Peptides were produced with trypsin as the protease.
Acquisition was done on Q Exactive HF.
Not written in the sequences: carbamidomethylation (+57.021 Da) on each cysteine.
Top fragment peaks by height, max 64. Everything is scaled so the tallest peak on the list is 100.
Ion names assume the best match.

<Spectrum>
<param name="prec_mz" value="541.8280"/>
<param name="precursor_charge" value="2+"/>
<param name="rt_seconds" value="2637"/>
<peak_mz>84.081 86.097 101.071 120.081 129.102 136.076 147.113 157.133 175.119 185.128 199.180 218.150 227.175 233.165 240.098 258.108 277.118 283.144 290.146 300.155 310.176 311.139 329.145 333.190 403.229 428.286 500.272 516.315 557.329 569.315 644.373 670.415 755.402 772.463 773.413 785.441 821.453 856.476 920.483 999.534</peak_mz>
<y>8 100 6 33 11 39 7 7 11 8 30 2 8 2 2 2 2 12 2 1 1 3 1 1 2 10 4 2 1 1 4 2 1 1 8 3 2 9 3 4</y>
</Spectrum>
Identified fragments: 147.113 = y1, 218.150 = y2, 428.286 = y4, 557.329 = y5, 670.415 = y6, 785.441 = y7, 856.476 = y8, 227.175 = b2, 129.102 = y1-H2O, 199.180 = a2, 157.133 = int IA-CO, 185.128 = int IA, 300.155 = int IAD, 84.081 = imm(K-NH3), 86.097 = imm(L/I)
Proposed sequence: LIADIEPLAK [99%]
Modifications: none
Theoretical neutral mass: 1081.6383 Da
Precursor error: +2.9 ppm
Intensity explained: 58%
Backbone bonds with an ion: 7 of 9
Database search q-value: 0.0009
Observed mass: 1081.641 Da
Order not shown by the fragments: P7-L8